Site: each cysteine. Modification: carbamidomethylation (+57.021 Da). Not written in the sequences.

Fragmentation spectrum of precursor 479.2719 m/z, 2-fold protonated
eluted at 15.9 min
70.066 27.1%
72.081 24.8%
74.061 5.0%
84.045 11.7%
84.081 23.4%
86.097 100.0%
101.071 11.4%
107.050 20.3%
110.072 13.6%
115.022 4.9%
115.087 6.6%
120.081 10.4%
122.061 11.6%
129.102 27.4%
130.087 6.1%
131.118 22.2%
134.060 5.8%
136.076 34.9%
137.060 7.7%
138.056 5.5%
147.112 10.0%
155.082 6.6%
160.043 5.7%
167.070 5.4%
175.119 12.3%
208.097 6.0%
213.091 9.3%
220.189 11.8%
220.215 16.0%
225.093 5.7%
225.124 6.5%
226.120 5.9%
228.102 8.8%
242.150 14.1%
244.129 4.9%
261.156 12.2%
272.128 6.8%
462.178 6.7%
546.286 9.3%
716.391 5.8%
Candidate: LQAVGDLNK
ID confidence: confident
PTMs: none; Formula: C41H72N12O14; Calculated mass: 956.5291 Da; Mass error: +0.2 ppm; Intensity explained: 49%; Cleavages seen: 4 of 8; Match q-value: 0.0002; Observed mass: 956.529 Da
Fragment assignments:
86.097: L/I immonium
129.102: y1-H2O
72.081: V immonium
84.081: K-NH3 immonium
242.150: b2
261.156: y2
84.045: Q-NH3 immonium
101.071: Q immonium
147.112: y1
546.286: y5
225.124: b2-NH3
130.087: y1-NH3
716.391: y7
244.129: y2-NH3

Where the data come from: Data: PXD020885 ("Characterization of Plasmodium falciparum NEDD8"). The sample was sourced from Saccharomyces cerevisiae. Recorded for this sample: strain: BY4741; material: anti-HA immunoprecipitate of cell lysate; genotype: wild type; treatment: anti-HA immunoprecipitation; medium: YPD; extract: in-gel tryptic digest. The digesting enzyme was trypsin. Instrument used: Q Exactive HF. Fragmentation used: HCD.